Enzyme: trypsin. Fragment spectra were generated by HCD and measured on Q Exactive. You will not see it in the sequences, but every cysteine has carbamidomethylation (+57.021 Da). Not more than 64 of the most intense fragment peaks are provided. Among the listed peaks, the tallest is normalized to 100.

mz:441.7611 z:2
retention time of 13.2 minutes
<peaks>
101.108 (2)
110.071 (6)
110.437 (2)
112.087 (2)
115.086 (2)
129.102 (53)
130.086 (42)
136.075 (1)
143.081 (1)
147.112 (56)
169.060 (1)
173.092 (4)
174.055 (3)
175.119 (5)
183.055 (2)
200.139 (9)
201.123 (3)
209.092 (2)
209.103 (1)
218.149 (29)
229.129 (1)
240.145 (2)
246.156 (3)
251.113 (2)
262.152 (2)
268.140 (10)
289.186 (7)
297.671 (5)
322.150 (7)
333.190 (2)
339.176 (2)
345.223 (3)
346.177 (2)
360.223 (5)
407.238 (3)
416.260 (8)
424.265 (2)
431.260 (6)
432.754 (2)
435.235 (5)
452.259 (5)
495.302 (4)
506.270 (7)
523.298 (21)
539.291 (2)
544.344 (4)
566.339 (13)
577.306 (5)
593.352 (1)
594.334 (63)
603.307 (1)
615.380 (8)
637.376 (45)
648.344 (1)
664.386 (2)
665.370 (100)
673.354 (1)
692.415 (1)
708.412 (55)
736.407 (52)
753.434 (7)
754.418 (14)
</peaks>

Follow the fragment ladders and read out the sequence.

The precursor's neutral mass is 881.508 Da, given m/z 441.7611 and charge 2+.

For the y series, read from the C-terminus and start from water plus a proton (19.018):
y1 147.112: +128.094 = K
y2 218.149: +71.037 = A
y3 289.186: +71.037 = A
y4 360.223: +71.037 = A
y5 431.260: +71.037 = A
y6 544.344: +113.084 = L/I
y7 615.380: +71.036 = A
Delta mass, final y ion to intact peptide (MH+): 267.13 = a gap, not read here

b series, read from the N-terminus, starting from a proton (1.007):
b 268.140: +267.133 = a gap, not read here
b 339.176: +71.036 = A
b 452.259: +113.083 = L/I
b 523.298: +71.039 = A
b 594.334: +71.036 = A
b 665.370: +71.036 = A
b 736.407: +71.037 = A
From the final b ion to the whole peptide (MH+ minus water): 128.10 = K

Combined: [267.133]ALAAAAK. These steps give only the mass of each gap. Any L could be I.

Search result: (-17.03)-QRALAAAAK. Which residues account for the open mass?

The gap of 267.133 is (-17.03)-QR, calculated 267.133.
The peptide's calculated mass is 881.508 Da.

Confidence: 99%
Ions assigned:
147.112  y(1)
218.149  y(2)
289.186  y(3)
360.223  y(4)
431.260  y(5)
544.344  y(6)
615.380  y(7)
268.140  b(2)
339.176  b(3)
452.259  b(4)
523.298  b(5)
262.152  b(5)^2
594.334  b(6)
297.671  b(6)^2
665.370  b(7)
333.190  b(7)^2
736.407  b(8)
129.102  y(1)-18
130.086  y(1)-17
200.139  y(2)-18
201.123  y(2)-17
251.113  b(2)-17
322.150  b(3)-17
435.235  b(4)-17
506.270  b(5)-17
577.306  b(6)-17
648.344  b(7)-17
240.145  a(2)
424.265  a(4)
495.302  a(5)
566.339  a(6)
637.376  a(7)
708.412  a(8)
432.754  precursor-18^2
115.086  internal AA-28
143.081  internal AA
101.108  Imm-K
112.087  Imm-R-17